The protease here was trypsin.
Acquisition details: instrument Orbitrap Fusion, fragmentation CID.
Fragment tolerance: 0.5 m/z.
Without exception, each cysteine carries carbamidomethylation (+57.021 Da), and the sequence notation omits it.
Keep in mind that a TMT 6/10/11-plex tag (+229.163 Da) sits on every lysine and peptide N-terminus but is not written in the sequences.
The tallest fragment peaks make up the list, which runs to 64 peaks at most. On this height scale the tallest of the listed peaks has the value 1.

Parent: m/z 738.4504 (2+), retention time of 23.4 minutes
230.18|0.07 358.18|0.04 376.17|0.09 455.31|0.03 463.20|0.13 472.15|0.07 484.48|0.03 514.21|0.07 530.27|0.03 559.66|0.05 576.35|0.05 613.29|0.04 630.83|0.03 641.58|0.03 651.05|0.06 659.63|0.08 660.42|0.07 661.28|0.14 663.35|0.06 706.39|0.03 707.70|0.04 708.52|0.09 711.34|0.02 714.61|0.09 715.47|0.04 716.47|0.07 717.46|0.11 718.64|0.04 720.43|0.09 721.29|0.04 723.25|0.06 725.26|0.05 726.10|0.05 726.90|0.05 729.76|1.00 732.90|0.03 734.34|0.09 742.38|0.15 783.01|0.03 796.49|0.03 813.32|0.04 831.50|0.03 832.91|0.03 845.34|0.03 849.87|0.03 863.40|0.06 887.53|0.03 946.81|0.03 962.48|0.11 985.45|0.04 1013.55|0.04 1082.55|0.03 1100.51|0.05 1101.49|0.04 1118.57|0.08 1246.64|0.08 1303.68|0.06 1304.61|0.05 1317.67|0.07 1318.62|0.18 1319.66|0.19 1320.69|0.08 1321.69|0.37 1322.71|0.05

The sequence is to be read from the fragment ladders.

The neutral mass is 1474.886 Da for the 2+ precursor at m/z 738.4504.

Starting from water plus a proton (19.018), the y series reads from the C-terminus:
y1 376.17: +357.15 = K(+229.16)
y2 463.20: +87.03 = S
y3 576.35: +113.15 = L/I
y4 663.35: +87.00 = S
y5 734.34: +70.99 = A
y6 863.40: +129.06 = E
y7 962.48: +99.08 = V
y8 1118.57: +156.09 = R
Taking the last y ion from MH+ leaves 357.32 = Q with the terminal +229.16

From the N-terminus, the b series, with one proton (1.007) as its origin:
b2 514.21: +513.20 = perhaps F + H, or H + M(+15.99), or Q + R, after taking off the terminal +229.16 (order unknown)
b3 613.29: +99.08 = V
b4 742.38: +129.09 = E
b5 813.32: +70.94 = A
b7 1013.55: +200.23 = perhaps A + E, or L/I + S, or T + V (order unknown)
b8 1100.51: +86.96 = S
Gap between the last b ion and the whole peptide (MH+, less water): 357.37 = K(+229.16)

The peptide comes out as QRVEASISK, calculated mass 1474.887 Da. Telling L from I takes more than these masses.

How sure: confident
Matched peaks: 376.17 -> y1 | 463.20 -> y2 | 514.21 -> b2 | 576.35 -> y3 | 613.29 -> b3 | 663.35 -> y4 | 725.26 -> b4-NH3 | 729.76 -> precursor-H2O 2+ | 734.34 -> y5 | 742.38 -> b4 | 813.32 -> b5 | 845.34 -> y6-H2O | 863.40 -> y6 | 962.48 -> y7 | 1013.55 -> b7 | 1082.55 -> b8-H2O | 1100.51 -> b8 | 1118.57 -> y8